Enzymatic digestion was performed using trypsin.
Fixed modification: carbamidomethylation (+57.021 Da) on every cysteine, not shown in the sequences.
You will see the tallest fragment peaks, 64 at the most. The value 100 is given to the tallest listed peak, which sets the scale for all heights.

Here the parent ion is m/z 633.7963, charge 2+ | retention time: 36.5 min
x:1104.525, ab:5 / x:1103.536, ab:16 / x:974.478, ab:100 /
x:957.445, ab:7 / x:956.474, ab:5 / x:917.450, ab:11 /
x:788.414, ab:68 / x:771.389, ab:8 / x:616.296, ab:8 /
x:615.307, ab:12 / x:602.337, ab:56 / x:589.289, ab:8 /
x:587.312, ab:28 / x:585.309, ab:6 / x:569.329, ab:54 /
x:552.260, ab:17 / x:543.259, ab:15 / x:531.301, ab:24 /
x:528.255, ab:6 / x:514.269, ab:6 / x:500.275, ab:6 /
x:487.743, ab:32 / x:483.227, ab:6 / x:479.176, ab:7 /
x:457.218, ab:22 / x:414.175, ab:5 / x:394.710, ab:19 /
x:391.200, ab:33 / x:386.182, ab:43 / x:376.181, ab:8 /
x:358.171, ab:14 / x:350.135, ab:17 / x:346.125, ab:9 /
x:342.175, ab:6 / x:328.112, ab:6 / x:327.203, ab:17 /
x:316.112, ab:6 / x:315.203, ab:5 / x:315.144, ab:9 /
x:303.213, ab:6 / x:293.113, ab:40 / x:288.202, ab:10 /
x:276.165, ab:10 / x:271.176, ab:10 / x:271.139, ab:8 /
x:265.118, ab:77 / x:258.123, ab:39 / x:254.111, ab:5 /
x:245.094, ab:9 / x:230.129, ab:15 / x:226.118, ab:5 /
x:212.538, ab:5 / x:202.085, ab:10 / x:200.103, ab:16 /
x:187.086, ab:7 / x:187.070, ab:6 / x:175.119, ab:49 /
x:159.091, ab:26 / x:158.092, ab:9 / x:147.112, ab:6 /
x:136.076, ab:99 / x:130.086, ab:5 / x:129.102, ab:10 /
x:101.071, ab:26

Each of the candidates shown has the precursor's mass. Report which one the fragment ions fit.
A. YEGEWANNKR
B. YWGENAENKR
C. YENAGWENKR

Best fit: A
Ion matches (b and y): 13 for A, 5 for B and 7 for C.

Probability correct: 99%
Marked peaks: [(136.076, "imm. Y"), (158.092, "y1-NH3"), (159.091, "imm. W"), (175.119, "y1"), (187.070, "EG internal"), (230.129, "WA-CO internal"), (258.123, "WA internal"), (265.118, "a2"), (293.113, "b2"), (303.213, "y2"), (316.112, "EGE internal"), (350.135, "b3"), (394.710, "y6(2+)"), (479.176, "b4"), (487.743, "y8(2+)"), (514.269, "y4-NH3"), (531.301, "y4"), (543.259, "y9-H2O(2+)"), (552.260, "y9(2+)"), (585.309, "y5-NH3"), (602.337, "y5"), (771.389, "y6-NH3"), (788.414, "y6"), (917.450, "y7"), (956.474, "y8-H2O"), (957.445, "y8-NH3"), (974.478, "y8")]